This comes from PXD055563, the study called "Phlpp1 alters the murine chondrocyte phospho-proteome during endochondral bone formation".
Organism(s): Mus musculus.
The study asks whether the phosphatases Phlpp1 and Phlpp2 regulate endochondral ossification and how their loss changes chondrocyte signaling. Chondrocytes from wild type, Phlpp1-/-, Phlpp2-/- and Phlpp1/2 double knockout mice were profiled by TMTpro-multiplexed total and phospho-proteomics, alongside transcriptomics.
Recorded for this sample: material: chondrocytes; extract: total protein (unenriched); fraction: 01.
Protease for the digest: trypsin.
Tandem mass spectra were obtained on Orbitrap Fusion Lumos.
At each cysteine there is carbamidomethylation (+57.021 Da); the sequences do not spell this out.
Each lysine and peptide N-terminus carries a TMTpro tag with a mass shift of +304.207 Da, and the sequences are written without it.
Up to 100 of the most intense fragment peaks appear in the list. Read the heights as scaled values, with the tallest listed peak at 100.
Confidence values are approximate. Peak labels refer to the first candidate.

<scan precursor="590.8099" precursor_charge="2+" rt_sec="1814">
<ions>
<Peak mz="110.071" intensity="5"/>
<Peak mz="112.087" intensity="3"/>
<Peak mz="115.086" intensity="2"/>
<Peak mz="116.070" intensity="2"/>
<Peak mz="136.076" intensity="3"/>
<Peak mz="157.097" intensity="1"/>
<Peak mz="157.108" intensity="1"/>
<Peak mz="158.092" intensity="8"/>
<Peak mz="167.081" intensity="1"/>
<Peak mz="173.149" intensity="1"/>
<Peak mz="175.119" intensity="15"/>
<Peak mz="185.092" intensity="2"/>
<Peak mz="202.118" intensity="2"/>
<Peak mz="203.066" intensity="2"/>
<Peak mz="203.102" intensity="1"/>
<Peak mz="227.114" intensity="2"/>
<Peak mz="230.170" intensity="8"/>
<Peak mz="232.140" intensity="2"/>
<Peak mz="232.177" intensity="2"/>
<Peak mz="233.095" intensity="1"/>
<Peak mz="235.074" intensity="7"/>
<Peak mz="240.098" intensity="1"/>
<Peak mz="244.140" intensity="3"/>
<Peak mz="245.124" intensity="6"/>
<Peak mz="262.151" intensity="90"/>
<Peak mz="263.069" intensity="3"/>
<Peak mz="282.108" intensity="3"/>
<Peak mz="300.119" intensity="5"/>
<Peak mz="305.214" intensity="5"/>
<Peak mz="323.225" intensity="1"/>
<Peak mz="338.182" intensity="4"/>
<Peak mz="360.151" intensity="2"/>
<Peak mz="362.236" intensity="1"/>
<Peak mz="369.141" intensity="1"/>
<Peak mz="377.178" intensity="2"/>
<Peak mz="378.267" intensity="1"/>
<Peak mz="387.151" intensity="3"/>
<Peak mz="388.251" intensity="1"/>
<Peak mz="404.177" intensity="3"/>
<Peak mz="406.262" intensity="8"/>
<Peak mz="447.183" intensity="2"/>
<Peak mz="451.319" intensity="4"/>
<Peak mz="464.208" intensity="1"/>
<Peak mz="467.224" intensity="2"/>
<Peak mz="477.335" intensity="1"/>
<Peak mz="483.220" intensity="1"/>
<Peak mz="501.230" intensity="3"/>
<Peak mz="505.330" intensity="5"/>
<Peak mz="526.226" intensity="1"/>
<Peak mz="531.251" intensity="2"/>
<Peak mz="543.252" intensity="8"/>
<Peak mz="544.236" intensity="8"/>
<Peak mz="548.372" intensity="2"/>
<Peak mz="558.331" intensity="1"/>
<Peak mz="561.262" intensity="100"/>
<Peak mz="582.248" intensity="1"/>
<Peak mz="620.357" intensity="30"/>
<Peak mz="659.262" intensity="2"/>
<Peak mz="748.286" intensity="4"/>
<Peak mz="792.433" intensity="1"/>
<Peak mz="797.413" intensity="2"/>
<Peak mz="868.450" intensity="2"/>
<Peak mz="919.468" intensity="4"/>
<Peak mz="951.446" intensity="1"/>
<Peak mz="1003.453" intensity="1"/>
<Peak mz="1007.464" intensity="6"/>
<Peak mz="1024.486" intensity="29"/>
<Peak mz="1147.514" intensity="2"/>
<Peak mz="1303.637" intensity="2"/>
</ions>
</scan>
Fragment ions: y1 +R (175.119) | y2 +S (262.151) | y3 +D (377.178) | y4 +S (464.208) | y5 +P (561.262) | b1 +T (406.262) | b2 +V (505.330) | b3 +D (620.357) | b6 +PSD (919.468) | y1-H2O (157.108) | y1-NH3 (158.092) | y2-H2O (244.140) | y2-NH3 (245.124) | y3-NH3 (360.151) | y4-NH3 (447.183) | y5-H2O (543.252) | y5-NH3 (544.236) | y6-NH3 (659.262) | a1 (378.267) | a2 (477.335) | internal PS-CO (157.097) | internal PS-H2O (167.081) | internal PS (185.092) | internal SD (203.066) | internal DPS-H2O (282.108) | internal DPS (300.119) | internal PSDS (387.151) | Imm-R-NH3 (112.087) | whole tag (305.214)
Peptide: TVDPSDSR (prob. 99%)
Modified residues: only the fixed ones
Formula: C42[13C]7H82N12[15N]2O19
Calculated monoisotopic mass: 1179.6056 Da
Precursor error: -0.3 ppm
Matched intensity: 73%
From protein: WD repeat-containing protein 81 (Wdr81, Q5ND34)
Residues: 1725-1732